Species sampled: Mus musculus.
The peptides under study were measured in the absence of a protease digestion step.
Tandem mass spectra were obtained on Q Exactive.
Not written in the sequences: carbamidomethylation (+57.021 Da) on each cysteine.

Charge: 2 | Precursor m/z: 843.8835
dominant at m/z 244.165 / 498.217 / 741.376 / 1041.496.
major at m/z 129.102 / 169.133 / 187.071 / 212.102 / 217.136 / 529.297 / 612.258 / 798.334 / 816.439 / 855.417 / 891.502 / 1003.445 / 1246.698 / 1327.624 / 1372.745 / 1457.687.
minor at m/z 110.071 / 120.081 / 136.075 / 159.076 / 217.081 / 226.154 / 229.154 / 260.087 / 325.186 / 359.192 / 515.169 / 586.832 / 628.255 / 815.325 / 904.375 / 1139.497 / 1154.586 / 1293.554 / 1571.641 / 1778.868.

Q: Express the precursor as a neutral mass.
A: By the relation M = (m/z − 1.00728) × 2, M is 1685.752 Da.

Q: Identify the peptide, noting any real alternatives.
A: GESDGSIWNPDGIDPK [0.99]

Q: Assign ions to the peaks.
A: y1-H2O = 129.102, a2 = 159.076, b2 = 187.071, internal-NP = 212.102, internal-ES = 217.081, y2-H2O = 226.154, y2 = 244.165, internal-SDG = 260.087, y3 = 359.192, internal-PDGID = 498.217, b6-H2O = 515.169, y5 = 529.297, b7-H2O = 628.255, y7 = 741.376, y8 = 855.417, y9 = 1041.496, y10 = 1154.586

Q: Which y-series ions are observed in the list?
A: y2, y3, y5, y7, y8, y9 and y10.

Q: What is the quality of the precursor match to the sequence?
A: A theoretical m/z of 843.8839 puts the error at -0.5 ppm.

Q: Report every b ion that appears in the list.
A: b2.